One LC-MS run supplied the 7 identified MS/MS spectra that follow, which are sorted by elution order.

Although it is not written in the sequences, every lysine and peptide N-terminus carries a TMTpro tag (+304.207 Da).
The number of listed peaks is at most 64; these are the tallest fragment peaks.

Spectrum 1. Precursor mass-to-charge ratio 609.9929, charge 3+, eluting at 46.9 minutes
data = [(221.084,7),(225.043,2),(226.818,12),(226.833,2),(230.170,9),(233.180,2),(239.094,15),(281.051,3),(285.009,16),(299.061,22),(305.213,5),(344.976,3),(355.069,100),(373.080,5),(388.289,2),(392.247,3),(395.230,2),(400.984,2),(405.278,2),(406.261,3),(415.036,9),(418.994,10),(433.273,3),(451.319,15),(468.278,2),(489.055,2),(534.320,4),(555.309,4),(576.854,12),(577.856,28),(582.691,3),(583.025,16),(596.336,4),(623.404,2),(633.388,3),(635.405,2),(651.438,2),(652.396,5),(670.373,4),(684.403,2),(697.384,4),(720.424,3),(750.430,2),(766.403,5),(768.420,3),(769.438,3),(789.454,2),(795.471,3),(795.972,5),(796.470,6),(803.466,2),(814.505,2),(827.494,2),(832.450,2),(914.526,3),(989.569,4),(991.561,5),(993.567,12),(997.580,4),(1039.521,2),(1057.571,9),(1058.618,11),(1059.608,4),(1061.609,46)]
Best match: YSPNWSHSNK (0.90)
Modified residues: only the fixed ones
Calculated mass: 1826.9561 Da
Precursor mass error: +0.4 ppm
Matched intensity: 9%
Residues whose order the peaks leave open: P3-N4, W5-S6, S8-N9
Assigned peaks: 451.319 = y1, 652.396 = y3, 789.454 = y4, 395.230 = y4^2, 468.278 = b1, 555.309 = b2, 766.403 = b4, 1039.521 = b6, 305.213 = intact tag

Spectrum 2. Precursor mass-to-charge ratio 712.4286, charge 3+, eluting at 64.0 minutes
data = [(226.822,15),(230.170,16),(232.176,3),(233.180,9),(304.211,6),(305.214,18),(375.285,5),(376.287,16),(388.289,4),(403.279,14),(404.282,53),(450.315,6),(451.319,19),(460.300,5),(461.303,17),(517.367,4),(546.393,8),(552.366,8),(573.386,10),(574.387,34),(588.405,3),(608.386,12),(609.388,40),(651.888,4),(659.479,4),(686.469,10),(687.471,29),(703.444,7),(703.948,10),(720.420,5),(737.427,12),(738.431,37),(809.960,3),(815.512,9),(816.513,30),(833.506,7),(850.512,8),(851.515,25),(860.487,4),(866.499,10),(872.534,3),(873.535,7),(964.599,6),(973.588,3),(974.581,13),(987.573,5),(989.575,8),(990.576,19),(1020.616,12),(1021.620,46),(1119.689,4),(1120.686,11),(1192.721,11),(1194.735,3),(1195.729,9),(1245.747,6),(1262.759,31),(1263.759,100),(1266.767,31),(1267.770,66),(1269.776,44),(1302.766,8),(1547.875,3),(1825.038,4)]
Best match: VLASGTPQELVEKR (0.90)
Modified residues: only the fixed ones
Calculated mass: 2134.2607 Da
Precursor mass error: +1.5 ppm
Matched intensity: 14%
Residues whose order the peaks leave open: S4-T6, P7-E12, K13-R14
Assigned peaks: 304.211 = y2^2, 1302.766 = y8, 651.888 = y8^2, 1547.875 = y11, 809.960 = y12^2, 866.499 = y13^2, 404.282 = b1, 517.367 = b2, 588.405 = b3, 833.506 = b6, 376.287 = a1, 305.214 = intact tag
Likely co-fragmented peptide: VGLIEGTK/2 at m/z 712.95, with 451.319 = y1, 461.303 = b2, 552.366 = y2, 574.387 = b3, 609.388 = y3, 687.471 = b4, 738.431 = y4, 816.513 = b5, 851.515 = y5, 873.535 = b6, 964.599 = y6, 974.581 = b7, 1021.620 = y7

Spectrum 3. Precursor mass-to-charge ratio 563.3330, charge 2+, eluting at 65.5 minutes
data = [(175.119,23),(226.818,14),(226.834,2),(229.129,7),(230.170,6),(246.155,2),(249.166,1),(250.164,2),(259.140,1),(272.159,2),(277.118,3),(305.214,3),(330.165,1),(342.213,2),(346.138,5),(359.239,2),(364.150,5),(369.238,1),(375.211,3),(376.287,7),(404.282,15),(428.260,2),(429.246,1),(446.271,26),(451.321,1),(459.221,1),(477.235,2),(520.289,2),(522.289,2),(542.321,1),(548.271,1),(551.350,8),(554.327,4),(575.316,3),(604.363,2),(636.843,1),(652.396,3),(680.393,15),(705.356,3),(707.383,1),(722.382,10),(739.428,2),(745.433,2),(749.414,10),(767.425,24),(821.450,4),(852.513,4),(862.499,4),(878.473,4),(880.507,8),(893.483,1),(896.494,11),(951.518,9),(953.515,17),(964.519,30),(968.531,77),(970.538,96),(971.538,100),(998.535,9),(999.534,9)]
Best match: VFESLAR (0.99)
Modified residues: only the fixed ones
Calculated mass: 1124.6514 Da
Precursor mass error: -0.0 ppm
Matched intensity: 33%
Residues whose order the peaks leave open: none
Assigned peaks: 175.119 = y1, 246.155 = y2, 359.239 = y3, 446.271 = y4, 575.316 = y5, 722.382 = y6, 404.282 = b1, 551.350 = b2, 680.393 = b3, 767.425 = b4, 880.507 = b5, 229.129 = y2-NH3, 342.213 = y3-NH3, 428.260 = y4-H2O, 429.246 = y4-NH3, 705.356 = y6-NH3, 749.414 = b4-H2O, 862.499 = b5-H2O, 376.287 = a1, 652.396 = a3, 739.428 = a4, 852.513 = a5, 554.327 = precursor-H2O^2, 272.159 = int(SLA), 330.165 = int(ESL), 346.138 = int(FES-H2O), 364.150 = int(FES), 477.235 = int(FESL), 305.214 = intact tag

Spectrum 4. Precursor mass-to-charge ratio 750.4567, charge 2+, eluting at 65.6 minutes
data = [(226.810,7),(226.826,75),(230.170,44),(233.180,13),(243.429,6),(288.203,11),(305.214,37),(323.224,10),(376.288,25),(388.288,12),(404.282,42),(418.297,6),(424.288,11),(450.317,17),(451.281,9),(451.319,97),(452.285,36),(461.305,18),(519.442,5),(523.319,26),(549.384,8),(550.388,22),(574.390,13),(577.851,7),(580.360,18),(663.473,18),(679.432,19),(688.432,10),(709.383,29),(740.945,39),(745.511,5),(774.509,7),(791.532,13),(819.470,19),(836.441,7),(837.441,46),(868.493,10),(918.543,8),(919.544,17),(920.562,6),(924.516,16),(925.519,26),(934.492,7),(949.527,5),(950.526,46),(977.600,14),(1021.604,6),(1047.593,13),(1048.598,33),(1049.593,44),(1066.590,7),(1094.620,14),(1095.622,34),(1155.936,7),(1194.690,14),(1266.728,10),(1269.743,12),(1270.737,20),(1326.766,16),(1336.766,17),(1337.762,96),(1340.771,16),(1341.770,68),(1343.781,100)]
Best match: FAGEQLVK (0.99)
Modified residues: only the fixed ones
Calculated mass: 1498.9005 Da
Precursor mass error: -1.1 ppm
Matched intensity: 31%
Residues whose order the peaks leave open: G3-E4
Assigned peaks: 451.319 = y1, 550.388 = y2, 663.473 = y3, 791.532 = y4, 977.600 = y6, 452.285 = b1, 523.319 = b2, 709.383 = b4, 837.441 = b5, 950.526 = b6, 1049.593 = b7, 774.509 = y4-NH3, 424.288 = a1, 1021.604 = a7, 305.214 = intact tag

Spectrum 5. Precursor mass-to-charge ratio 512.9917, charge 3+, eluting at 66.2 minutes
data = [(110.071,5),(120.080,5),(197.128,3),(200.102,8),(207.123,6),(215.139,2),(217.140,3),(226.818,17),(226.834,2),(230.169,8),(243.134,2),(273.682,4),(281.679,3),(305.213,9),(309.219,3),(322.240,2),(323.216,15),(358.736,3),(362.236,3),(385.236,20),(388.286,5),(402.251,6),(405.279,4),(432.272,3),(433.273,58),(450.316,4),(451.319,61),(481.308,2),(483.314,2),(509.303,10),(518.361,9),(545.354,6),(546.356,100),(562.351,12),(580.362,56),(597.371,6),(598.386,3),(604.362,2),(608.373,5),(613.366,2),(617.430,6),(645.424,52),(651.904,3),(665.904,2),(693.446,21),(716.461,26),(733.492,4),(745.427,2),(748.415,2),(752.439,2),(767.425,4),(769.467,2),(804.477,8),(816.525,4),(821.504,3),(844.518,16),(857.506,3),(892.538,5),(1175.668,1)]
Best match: QLVAQLEK (0.99)
Modified residues: only the fixed ones
Calculated mass: 1535.9532 Da
Precursor mass error: +0.0 ppm
Matched intensity: 73%
Residues whose order the peaks leave open: none
Assigned peaks: 451.319 = y1, 580.362 = y2, 693.446 = y3, 821.504 = y4, 892.538 = y5, 433.273 = b1, 546.356 = b2, 645.424 = b3, 716.461 = b4, 844.518 = b5, 562.351 = y2-H2O, 281.679 = y2-H2O^2, 804.477 = y4-NH3, 402.251 = y4-H2O^2, 405.279 = a1, 518.361 = a2, 617.430 = a3, 816.525 = a5, 200.102 = int(AQ), 215.139 = int(LE-CO), 243.134 = int(LE), 305.213 = intact tag

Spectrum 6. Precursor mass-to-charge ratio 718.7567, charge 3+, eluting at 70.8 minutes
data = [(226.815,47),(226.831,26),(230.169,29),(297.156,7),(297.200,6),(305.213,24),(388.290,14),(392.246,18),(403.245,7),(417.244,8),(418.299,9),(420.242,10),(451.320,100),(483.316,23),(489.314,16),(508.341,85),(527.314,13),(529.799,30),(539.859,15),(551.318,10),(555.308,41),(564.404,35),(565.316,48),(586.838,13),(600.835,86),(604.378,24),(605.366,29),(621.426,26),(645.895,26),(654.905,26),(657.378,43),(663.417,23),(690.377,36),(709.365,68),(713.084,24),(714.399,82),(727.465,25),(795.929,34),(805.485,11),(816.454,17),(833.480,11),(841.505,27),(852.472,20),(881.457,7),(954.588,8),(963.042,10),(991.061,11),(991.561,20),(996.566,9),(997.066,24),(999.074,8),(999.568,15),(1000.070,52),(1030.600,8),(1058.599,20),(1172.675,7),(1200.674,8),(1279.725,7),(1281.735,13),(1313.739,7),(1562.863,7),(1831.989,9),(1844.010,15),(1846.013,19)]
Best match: DRSGLPQAALNYIK (0.99)
Modified residues: only the fixed ones
Calculated mass: 2153.2454 Da
Precursor mass error: +1.3 ppm
Matched intensity: 46%
Residues whose order the peaks leave open: R2-L5, P6-Q7
Assigned peaks: 451.320 = y1, 564.404 = y2, 727.465 = y3, 841.505 = y4, 954.588 = y5, 420.242 = b1, 833.480 = b5, 417.244 = b5^2, 1058.599 = b7, 529.799 = b7^2, 565.316 = b8^2, 1200.674 = b9, 600.835 = b9^2, 1313.739 = b10, 657.378 = b10^2, 714.399 = b11^2, 795.929 = b12^2, 852.472 = b13^2, 816.454 = b5-NH3, 392.246 = a1, 805.485 = a5, 1030.600 = a7, 1172.675 = a9, 713.084 = precursor-NH3^3, 297.156 = int(PQA), 305.213 = intact tag

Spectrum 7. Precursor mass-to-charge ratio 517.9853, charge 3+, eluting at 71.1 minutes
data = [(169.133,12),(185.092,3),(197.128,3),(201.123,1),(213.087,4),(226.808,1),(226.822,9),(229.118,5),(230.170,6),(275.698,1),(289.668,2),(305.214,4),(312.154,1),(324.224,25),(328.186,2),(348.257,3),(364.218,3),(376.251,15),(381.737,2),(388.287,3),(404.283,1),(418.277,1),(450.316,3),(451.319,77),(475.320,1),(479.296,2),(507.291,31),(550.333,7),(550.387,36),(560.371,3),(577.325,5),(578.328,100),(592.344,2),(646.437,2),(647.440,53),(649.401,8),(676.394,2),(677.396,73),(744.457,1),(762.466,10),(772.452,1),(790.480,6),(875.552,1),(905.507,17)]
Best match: AMAVIDPVK (0.99)
Modified residues: only the fixed ones
Calculated mass: 1550.9351 Da
Precursor mass error: -0.7 ppm
Matched intensity: 92%
Residues whose order the peaks leave open: none
Assigned peaks: 451.319 = y1, 550.387 = y2, 275.698 = y2^2, 647.440 = y3, 324.224 = y3^2, 762.466 = y4, 381.737 = y4^2, 875.552 = y5, 376.251 = b1, 507.291 = b2, 578.328 = b3, 677.396 = b4, 790.480 = b5, 905.507 = b6, 744.457 = y4-H2O, 348.257 = a1, 479.296 = a2, 550.333 = a3, 649.401 = a4, 169.133 = int(PV-CO), 185.092 = int(DP-CO), 197.128 = int(PV), 201.123 = int(ID-CO), 213.087 = int(DP), 229.118 = int(ID), 312.154 = int(DPV), 328.186 = int(VID), 305.214 = intact tag

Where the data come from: Protein cleavage by trypsin. The experiment used Orbitrap Fusion Lumos as its mass spectrometer.